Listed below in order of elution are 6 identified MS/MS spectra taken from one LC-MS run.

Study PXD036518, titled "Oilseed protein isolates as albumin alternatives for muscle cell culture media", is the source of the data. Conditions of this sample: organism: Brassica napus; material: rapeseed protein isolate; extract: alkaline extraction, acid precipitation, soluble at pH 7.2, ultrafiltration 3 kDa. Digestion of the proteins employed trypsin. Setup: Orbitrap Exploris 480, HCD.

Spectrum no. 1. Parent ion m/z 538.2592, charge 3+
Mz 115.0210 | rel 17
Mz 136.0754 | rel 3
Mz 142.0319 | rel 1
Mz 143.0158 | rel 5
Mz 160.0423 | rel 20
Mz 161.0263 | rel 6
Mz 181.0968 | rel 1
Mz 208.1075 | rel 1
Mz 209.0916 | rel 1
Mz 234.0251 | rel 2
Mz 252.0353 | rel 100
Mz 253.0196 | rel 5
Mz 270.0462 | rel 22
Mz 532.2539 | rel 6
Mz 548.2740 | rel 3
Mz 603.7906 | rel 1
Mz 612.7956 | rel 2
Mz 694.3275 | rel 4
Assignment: QPYESEQWRHPR
How sure: 90%
Could also be: none in contention
Calculated mass: 1611.7542 Da
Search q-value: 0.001
Marked peaks: 136.0754 -> imm. Y, 208.1075 -> b2-H2O, 209.0916 -> b2-NH3, 532.2539 -> precursor-H2O^3+, 548.2740 -> y8^2+, 603.7906 -> y9-H2O^2+, 612.7956 -> y9^2+, 694.3275 -> y10^2+

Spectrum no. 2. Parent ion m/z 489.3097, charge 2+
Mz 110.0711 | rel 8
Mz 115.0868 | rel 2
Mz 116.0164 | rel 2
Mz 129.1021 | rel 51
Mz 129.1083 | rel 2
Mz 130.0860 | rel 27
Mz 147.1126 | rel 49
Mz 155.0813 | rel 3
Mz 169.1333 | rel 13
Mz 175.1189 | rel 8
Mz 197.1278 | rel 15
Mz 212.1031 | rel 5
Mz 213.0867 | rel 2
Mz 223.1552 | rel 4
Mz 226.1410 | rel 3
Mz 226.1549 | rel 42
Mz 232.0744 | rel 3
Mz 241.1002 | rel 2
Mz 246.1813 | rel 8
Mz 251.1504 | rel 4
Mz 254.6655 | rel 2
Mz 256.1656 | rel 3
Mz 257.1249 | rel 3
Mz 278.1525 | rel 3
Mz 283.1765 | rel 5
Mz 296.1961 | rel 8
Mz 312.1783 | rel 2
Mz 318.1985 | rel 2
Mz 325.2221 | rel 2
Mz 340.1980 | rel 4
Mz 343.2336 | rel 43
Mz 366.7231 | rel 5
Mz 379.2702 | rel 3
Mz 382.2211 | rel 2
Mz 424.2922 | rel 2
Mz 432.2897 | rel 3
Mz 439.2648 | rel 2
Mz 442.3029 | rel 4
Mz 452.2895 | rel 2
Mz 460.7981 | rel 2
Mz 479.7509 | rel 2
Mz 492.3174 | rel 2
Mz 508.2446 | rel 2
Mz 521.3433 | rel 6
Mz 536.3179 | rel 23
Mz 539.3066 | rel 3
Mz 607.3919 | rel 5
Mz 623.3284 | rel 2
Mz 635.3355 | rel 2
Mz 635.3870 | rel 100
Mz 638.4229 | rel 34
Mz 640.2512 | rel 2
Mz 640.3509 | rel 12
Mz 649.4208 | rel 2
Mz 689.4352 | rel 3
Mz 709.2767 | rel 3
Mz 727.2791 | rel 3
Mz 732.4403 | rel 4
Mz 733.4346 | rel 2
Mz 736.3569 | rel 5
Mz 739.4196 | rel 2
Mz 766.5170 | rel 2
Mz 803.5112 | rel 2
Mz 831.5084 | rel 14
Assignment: GGPKPVVPVK
How sure: 99%
Could also be: none in contention
Calculated mass: 976.6070 Da
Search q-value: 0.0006
Marked peaks: 129.1021 -> y1-H2O, 130.0860 -> y1-NH3, 147.1126 -> y1, 155.0813 -> GP internal, 169.1333 -> PV-CO internal, 197.1278 -> PV internal, 212.1031 -> b3, 226.1549 -> PK internal, 246.1813 -> y2, 283.1765 -> GPK internal, 296.1961 -> PVV internal, 318.1985 -> b7^2+, 325.2221 -> y3-H2O, 340.1980 -> b4, 343.2336 -> y3, 366.7231 -> b8^2+, 424.2922 -> y4-H2O, 432.2897 -> y8^2+, 442.3029 -> y4, 452.2895 -> y9-NH3^2+, 460.7981 -> y9^2+, 492.3174 -> PVVPV internal, 521.3433 -> PKPVV internal, 536.3179 -> b6, 607.3919 -> a7, 635.3870 -> b7, 638.4229 -> y6, 732.4403 -> b8, 766.5170 -> y7, 803.5112 -> a9, 831.5084 -> b9

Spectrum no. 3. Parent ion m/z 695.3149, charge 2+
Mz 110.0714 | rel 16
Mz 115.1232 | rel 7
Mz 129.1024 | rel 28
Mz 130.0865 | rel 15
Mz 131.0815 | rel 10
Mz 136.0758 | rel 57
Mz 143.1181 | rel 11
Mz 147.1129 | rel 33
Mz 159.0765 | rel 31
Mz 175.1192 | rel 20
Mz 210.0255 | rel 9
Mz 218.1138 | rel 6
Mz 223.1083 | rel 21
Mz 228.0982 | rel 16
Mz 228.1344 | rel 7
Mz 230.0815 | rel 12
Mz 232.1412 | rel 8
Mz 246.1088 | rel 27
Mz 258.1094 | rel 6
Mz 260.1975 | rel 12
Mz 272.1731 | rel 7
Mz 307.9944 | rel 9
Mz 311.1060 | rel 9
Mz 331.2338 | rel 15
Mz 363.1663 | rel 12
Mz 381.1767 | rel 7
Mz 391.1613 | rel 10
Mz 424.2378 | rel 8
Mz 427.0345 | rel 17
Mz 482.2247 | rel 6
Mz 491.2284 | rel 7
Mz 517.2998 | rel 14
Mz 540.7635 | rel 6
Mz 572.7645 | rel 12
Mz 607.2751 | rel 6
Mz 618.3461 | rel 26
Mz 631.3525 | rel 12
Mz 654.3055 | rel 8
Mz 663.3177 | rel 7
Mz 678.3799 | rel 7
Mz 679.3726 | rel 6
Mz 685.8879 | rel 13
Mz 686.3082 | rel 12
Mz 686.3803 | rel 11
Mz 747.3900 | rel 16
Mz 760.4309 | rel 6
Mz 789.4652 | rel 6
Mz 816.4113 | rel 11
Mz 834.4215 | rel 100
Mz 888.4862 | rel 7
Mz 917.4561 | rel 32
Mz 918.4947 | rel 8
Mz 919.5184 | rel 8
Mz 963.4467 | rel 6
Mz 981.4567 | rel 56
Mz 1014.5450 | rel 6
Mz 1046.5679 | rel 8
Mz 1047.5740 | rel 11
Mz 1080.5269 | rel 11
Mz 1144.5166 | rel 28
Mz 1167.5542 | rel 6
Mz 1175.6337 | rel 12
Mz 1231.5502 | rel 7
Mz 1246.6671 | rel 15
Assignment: TGSYM[Oxidation]SETGEAIK
How sure: 99%
Could also be: none in contention
Calculated mass: 1388.6130 Da
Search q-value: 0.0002
Marked peaks: 129.1024 -> y1-H2O, 130.0865 -> y1-NH3, 131.0815 -> a2, 136.0758 -> imm. Y, 147.1129 -> y1, 159.0765 -> b2, 218.1138 -> a3, 228.0982 -> b3-H2O, 246.1088 -> b3, 258.1094 -> GEA internal, 260.1975 -> y2, 311.1060 -> YM[Oxidation] internal, 331.2338 -> y3, 391.1613 -> b4-H2O, 482.2247 -> y9-H2O^2+, 491.2284 -> y9^2+, 517.2998 -> y5, 540.7635 -> y10-CH4SO^2+, 572.7645 -> y10^2+, 607.2751 -> y11-H2O^2+, 618.3461 -> y6, 663.3177 -> precursor-CH4SO^2+, 686.3082 -> precursor-H2O^2+, 747.3900 -> y7, 816.4113 -> y8-H2O, 834.4215 -> y8, 917.4561 -> y9-CH4SO, 963.4467 -> y9-H2O, 981.4567 -> y9, 1080.5269 -> y10-CH4SO, 1144.5166 -> y10, 1167.5542 -> y11-CH4SO, 1231.5502 -> y11

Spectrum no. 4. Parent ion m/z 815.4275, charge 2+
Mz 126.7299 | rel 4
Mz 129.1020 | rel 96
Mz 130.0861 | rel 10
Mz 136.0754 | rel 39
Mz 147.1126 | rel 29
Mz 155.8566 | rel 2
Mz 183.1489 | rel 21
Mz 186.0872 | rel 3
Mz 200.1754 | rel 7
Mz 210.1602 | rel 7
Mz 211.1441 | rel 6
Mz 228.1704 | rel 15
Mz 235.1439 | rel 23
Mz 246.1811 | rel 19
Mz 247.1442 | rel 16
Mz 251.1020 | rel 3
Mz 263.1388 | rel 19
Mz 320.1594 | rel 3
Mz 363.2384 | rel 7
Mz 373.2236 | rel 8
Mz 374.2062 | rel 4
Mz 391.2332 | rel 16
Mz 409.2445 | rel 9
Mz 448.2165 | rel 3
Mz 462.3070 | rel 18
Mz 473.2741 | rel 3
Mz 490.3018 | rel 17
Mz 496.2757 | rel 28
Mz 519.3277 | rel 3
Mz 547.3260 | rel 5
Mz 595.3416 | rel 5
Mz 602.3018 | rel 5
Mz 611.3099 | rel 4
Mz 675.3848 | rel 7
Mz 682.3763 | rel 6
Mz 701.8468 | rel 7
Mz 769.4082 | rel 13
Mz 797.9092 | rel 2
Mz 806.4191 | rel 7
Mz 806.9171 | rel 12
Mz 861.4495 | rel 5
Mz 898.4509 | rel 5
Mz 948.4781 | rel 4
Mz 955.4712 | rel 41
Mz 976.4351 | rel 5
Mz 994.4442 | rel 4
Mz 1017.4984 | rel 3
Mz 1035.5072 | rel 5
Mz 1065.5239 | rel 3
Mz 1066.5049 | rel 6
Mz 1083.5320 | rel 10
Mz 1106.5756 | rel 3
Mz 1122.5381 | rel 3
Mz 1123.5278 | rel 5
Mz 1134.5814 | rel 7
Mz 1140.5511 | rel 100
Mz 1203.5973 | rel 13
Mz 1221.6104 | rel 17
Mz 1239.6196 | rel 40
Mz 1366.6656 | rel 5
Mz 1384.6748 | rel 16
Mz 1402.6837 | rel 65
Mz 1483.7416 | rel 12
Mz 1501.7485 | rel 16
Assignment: KVYVGQGESSVSYVK
How sure: 99%
Could also be: none in contention
Calculated mass: 1628.8410 Da
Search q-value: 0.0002
Marked peaks: 129.1020 -> y1-H2O, 130.0861 -> y1-NH3, 136.0754 -> imm. Y, 147.1126 -> y1, 186.0872 -> GQ internal, 200.1754 -> a2, 210.1602 -> b2-H2O, 211.1441 -> b2-NH3, 228.1704 -> b2, 235.1439 -> VY-CO internal, 246.1811 -> y2, 251.1020 -> SY internal, 263.1388 -> VY internal, 320.1594 -> YVG internal, 363.2384 -> a3, 373.2236 -> b3-H2O, 374.2062 -> b3-NH3, 391.2332 -> b3, 409.2445 -> y3, 448.2165 -> YVGQ internal, 462.3070 -> a4, 473.2741 -> b4-NH3, 490.3018 -> b4, 496.2757 -> y4, 519.3277 -> a5, 547.3260 -> b5, 595.3416 -> y5, 602.3018 -> b12-H2O^2+, 611.3099 -> b12^2+, 675.3848 -> b6, 682.3763 -> y6, 701.8468 -> y13^2+, 769.4082 -> y7, 806.4191 -> precursor-H2O^2+, 806.9171 -> precursor-NH3^2+, 861.4495 -> b8, 898.4509 -> y8, 948.4781 -> b9, 955.4712 -> y9, 1017.4984 -> b10-H2O, 1035.5072 -> b10, 1065.5239 -> y10-H2O, 1066.5049 -> y10-NH3, 1083.5320 -> y10, 1106.5756 -> a11, 1122.5381 -> y11-H2O, 1123.5278 -> y11-NH3, 1134.5814 -> b11, 1140.5511 -> y11, 1203.5973 -> b12-H2O, 1221.6104 -> b12, 1239.6196 -> y12, 1366.6656 -> b13-H2O, 1384.6748 -> b13, 1402.6837 -> y13, 1483.7416 -> b14, 1501.7485 -> y14

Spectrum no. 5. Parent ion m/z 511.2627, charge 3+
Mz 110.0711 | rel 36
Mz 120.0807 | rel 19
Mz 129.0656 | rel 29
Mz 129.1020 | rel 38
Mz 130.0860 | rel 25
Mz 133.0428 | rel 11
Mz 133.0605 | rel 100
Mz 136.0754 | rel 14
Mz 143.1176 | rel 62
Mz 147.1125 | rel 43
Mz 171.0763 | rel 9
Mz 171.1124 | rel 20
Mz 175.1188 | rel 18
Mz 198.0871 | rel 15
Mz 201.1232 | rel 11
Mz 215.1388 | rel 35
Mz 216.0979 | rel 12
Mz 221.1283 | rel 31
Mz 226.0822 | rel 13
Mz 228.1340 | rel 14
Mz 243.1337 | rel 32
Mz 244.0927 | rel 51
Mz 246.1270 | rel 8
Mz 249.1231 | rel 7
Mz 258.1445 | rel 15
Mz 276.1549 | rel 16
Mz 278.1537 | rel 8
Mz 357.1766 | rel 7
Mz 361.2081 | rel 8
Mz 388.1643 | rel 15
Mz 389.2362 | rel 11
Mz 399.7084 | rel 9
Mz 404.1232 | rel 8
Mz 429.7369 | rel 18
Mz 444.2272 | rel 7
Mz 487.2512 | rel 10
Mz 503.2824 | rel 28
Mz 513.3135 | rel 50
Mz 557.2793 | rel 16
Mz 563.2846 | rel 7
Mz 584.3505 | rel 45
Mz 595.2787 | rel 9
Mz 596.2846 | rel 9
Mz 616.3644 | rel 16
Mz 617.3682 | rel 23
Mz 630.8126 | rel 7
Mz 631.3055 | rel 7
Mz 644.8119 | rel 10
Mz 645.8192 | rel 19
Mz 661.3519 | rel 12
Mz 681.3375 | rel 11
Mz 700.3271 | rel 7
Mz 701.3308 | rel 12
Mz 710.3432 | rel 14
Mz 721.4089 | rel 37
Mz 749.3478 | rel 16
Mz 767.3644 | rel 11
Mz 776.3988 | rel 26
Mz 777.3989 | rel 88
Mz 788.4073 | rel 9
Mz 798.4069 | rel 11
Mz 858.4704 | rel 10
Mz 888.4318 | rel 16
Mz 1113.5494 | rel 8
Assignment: AVTFSDLHTEQGVK
How sure: 90%
Could also be: none in contention
Calculated mass: 1530.7678 Da
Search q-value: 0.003
Marked peaks: 110.0711 -> imm. H, 120.0807 -> imm. F, 129.1020 -> y1-H2O, 130.0860 -> y1-NH3, 143.1176 -> a2, 147.1125 -> y1, 171.1124 -> b2, 399.7084 -> y7^2+, 557.2793 -> y10^2+, 630.8126 -> y11^2+, 661.3519 -> y6, 681.3375 -> y12^2+, 798.4069 -> y7, 1113.5494 -> y10

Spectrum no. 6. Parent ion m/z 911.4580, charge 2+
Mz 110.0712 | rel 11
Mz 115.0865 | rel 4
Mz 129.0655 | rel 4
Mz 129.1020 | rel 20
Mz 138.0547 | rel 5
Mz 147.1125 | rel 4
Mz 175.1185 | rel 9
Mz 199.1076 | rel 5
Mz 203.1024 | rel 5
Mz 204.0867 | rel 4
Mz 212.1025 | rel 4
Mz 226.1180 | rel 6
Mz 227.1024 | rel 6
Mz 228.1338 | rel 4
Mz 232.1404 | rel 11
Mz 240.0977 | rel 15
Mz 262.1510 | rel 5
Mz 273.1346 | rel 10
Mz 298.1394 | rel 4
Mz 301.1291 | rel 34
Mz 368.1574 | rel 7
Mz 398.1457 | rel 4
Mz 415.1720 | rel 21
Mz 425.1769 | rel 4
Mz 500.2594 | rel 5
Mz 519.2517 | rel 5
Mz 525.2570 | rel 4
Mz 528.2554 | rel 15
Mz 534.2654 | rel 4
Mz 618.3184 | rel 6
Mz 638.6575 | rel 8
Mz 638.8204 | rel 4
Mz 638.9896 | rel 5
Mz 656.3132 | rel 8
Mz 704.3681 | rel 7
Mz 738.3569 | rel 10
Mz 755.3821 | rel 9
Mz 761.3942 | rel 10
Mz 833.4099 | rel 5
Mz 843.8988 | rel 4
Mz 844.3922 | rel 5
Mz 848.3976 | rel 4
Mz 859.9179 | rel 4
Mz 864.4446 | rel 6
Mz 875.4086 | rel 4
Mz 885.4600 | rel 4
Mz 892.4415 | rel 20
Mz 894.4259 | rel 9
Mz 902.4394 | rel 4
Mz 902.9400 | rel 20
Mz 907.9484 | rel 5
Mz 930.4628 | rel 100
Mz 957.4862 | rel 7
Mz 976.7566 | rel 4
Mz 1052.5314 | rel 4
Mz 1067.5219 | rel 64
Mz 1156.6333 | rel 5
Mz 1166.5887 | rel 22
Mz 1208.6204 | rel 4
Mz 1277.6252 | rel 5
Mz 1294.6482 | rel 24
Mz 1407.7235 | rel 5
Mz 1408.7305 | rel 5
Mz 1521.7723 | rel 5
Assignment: NWNIQVHPSGAVTGEGR
How sure: 99%
Could also be: none in contention
Calculated mass: 1820.8918 Da
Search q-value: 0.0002
Taxon: Brassica napus
Marked peaks: 110.0712 -> imm. H, 129.0655 -> GA internal, 175.1185 -> y1, 228.1338 -> NI internal, 232.1404 -> y2, 273.1346 -> a2, 301.1291 -> b2, 398.1457 -> b3-NH3, 415.1720 -> b3, 500.2594 -> a4, 519.2517 -> y5, 525.2570 -> y11-H2O^2+, 528.2554 -> b4, 534.2654 -> y11^2+, 618.3184 -> y6, 638.8204 -> y13-H2O^2+, 656.3132 -> b5, 704.3681 -> y14^2+, 738.3569 -> b6-NH3, 755.3821 -> b6, 761.3942 -> y15^2+, 833.4099 -> y9, 864.4446 -> a7, 875.4086 -> b7-NH3, 892.4415 -> b7, 902.4394 -> precursor-H2O^2+, 902.9400 -> precursor-NH3^2+, 930.4628 -> y10, 1067.5219 -> y11, 1166.5887 -> y12, 1277.6252 -> y13-NH3, 1294.6482 -> y13, 1407.7235 -> y14, 1408.7305 -> y14 M+1, 1521.7723 -> y15